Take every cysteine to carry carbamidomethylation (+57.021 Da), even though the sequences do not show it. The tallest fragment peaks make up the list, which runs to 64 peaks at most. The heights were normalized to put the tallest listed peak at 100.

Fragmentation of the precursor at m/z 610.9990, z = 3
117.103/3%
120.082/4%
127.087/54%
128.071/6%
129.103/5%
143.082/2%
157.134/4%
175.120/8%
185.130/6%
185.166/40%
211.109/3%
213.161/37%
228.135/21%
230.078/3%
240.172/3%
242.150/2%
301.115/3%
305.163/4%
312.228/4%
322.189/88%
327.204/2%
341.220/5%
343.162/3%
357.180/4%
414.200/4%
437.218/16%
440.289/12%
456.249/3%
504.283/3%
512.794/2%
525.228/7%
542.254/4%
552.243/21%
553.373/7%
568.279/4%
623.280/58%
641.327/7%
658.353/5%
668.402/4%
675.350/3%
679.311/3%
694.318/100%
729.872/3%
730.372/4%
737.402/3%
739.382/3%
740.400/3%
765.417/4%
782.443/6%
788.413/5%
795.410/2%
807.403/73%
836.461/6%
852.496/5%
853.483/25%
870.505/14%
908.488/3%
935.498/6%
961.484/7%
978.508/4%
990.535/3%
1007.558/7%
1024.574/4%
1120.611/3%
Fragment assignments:
175.120	y1+ +R
322.189	y2+ +F
437.218	y3+ +D
552.243	y4+ +D
623.280	y5+ +A
694.318	y6+ +A
807.403	y7+ +L
978.508	y8+ +K(+43.01)
213.161	b2+ +LV
312.228	b3+ +V
440.289	b4+ +Q
553.373	b5+ +I
668.402	b6+ +D
782.443	b7+ +N
853.483	b8+ +A
1024.574	b9+ +K(+43.01)
512.794	b9++
305.163	y2-NH3+
961.484	y8-NH3+
765.417	b7-NH3+
836.461	b8-NH3+
1007.558	b9-NH3+
504.283	b9-NH3++
185.166	a2+
143.082	int. AA
157.134	int. LA-CO
185.130	int. LA
228.135	int. VQ
230.078	int. DN
242.150	int. QI
301.115	int. DNA
327.204	int. VVQ
341.220	int. VQI
343.162	int. IDN
357.180	int. QID
414.200	int. IDNA
456.249	int. VQID
120.082	imm(F)
Assignment: LVVQIDNAK(+43.01)LAADDFR
Confidence in the match: confident, 99%
Could also be: nothing close
Calculated monoisotopic mass: 1829.9636 Da; Mass error: +6.3 ppm; Intensity explained: 79%; Cleavages seen: 14 of 15; Residues the ladder does not order: L1-V2

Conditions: Sample origin: Homo sapiens. Proteins were digested with trypsin. The peptide ions were fragmented by HCD.